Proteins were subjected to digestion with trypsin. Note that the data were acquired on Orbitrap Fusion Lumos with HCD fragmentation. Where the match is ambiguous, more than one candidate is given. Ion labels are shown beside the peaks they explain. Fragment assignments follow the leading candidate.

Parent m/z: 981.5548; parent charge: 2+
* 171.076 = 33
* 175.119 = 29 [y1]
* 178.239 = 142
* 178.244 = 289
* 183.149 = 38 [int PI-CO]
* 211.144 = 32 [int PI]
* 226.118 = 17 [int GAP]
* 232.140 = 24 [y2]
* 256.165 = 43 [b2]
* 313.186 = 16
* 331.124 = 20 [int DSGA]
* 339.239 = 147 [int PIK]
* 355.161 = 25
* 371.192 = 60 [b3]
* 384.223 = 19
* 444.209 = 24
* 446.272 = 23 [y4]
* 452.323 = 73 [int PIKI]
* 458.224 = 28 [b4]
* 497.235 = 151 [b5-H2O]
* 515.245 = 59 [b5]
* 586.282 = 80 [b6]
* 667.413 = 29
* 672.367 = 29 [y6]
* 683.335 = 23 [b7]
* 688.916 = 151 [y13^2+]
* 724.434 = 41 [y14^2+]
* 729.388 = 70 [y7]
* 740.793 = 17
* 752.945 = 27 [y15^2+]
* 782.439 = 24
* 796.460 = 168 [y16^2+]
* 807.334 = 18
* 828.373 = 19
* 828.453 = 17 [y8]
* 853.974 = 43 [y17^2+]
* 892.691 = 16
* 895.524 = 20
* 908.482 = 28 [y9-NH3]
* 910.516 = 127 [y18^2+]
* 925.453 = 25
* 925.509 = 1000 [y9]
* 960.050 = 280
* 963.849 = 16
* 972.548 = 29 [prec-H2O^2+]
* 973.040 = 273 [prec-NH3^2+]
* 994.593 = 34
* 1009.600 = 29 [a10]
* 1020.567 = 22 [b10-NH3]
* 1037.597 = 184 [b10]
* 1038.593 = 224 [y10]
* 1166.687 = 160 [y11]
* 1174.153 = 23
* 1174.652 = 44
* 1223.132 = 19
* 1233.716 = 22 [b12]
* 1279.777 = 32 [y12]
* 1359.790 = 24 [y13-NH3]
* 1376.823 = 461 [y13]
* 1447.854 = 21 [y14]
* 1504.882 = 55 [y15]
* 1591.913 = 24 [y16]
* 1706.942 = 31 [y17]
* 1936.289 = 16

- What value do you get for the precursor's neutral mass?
  1961.095 Da, the result of (m/z minus 1.00728) times 2.

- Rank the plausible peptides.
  {"[+43.0058]-VLDSGAPIKIPVGPETLGR": 0.85}

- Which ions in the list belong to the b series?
  b2, b3, b4, b5, b6, b7, b10 and b12.

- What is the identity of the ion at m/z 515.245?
  The ion at m/z 515.245 is b5, corresponding to the first 5 residues (VLDSG), charge 1+.